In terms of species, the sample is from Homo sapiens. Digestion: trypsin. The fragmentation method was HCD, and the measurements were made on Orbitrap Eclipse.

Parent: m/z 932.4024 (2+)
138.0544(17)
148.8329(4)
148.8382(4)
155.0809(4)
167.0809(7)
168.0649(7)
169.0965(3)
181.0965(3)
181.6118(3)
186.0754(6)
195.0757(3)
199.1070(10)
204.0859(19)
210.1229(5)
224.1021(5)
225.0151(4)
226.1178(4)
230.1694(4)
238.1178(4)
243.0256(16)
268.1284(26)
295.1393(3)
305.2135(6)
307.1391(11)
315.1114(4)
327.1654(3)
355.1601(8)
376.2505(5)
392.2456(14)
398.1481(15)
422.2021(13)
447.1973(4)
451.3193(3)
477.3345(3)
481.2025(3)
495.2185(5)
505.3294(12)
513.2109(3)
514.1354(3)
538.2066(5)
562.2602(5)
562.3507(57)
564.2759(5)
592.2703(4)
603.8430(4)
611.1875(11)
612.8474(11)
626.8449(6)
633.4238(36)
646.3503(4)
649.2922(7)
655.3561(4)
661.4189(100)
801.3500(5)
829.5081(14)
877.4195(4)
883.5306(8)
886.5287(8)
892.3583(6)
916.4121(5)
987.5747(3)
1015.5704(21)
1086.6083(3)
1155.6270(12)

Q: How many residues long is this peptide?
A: 15 amino acid residues.

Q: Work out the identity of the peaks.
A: 514.1354: y4 | 611.1875: y5 +P | 392.2456: b1 +[+304.2071]-S | 505.3294: b2 +L | 562.3507: b3 +G | 661.4189: b4 +V | 829.5081: b6 +PA | 886.5287: b7 +G | 1015.5704: b8 +E | 1086.6083: b9 +A | 199.1070: y2-H3PO4 | 513.2109: y5-H3PO4 | 1155.6270: b10-H3PO4 | 477.3345: a2 | 633.4238: a4 | 987.5747: a8 | 155.0809: internal-PG | 169.0965: internal-PA | 226.1178: internal-PAG | 315.1114: internal-PGC[+57.0215] | 355.1601: internal-PAGE | 305.2135: whole tag

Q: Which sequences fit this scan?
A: [+304.2071]-SLGVPAGEAS[+79.9663]PGC[+57.0215]T[+79.9663]P
Confidence: firm, 99%
Alternative assignments: none close